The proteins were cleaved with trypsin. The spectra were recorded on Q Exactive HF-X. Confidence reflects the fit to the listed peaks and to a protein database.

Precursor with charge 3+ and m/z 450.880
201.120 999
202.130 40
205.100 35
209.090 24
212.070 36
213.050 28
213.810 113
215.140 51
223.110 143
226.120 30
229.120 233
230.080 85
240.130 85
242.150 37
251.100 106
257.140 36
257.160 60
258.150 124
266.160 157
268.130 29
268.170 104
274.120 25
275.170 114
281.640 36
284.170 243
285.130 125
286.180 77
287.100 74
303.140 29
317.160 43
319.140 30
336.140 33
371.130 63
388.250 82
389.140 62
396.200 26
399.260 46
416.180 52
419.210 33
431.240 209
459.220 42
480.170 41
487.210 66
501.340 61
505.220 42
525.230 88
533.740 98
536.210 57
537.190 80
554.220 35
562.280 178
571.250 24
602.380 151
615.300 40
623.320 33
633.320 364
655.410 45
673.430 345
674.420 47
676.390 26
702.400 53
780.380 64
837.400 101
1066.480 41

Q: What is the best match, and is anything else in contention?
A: NGLDNGFAMFHK
Confidence: 99%

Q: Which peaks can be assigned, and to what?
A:
ion	m/z
y2	284.170
y3	431.240
y4	562.280
y4++	281.640
y5	633.320
y5++	317.160
y6	780.380
y7	837.400
y7++	419.210
y9	1066.480
y9++	533.740
b6	571.250
y2-H2O	266.160
y9-NH3++	525.230
b3-NH3	268.130
b6-NH3	554.220
a3	257.160
int(DNG)	287.100
int(NGF)	319.140
int(AMFH)	487.210